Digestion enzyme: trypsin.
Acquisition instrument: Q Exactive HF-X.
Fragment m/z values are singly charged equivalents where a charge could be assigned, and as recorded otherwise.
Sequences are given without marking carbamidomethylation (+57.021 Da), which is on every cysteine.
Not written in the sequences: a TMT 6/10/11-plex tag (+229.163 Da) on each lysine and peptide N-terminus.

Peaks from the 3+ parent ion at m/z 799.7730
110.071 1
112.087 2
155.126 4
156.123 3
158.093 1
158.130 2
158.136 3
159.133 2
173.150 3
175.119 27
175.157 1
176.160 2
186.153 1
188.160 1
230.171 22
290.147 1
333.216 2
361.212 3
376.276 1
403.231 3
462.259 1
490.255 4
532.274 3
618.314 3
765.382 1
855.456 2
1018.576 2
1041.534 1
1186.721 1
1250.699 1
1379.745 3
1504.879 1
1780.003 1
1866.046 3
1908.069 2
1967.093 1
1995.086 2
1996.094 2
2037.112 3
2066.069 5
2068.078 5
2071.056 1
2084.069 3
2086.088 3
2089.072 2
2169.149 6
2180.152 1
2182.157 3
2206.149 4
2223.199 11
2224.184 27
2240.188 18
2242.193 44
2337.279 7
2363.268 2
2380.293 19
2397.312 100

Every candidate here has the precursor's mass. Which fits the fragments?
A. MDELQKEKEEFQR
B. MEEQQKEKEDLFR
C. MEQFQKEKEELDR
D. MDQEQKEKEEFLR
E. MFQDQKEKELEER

The peptide is MEQFQKEKEELDR (C).

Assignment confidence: 0.99
Annotation:
* 112.087 = imm. R-NH3
* 158.093 = y1-NH3
* 175.119 = y1
* 230.171 = whole tag
* 290.147 = y2
* 333.216 = a1
* 361.212 = b1
* 403.231 = y3
* 462.259 = a2
* 490.255 = b2
* 532.274 = y4
* 618.314 = b3
* 765.382 = b4
* 1018.576 = y6
* 1250.699 = b6
* 1379.745 = b7
* 1504.879 = y8
* 1780.003 = y10
* 1866.046 = b9
* 1908.069 = y11
* 1967.093 = a10
* 1995.086 = b10
* 1996.094 = b10 isotope
* 2037.112 = y12
* 2223.199 = b12
* 2224.184 = b12 isotope
* 2397.312 = prec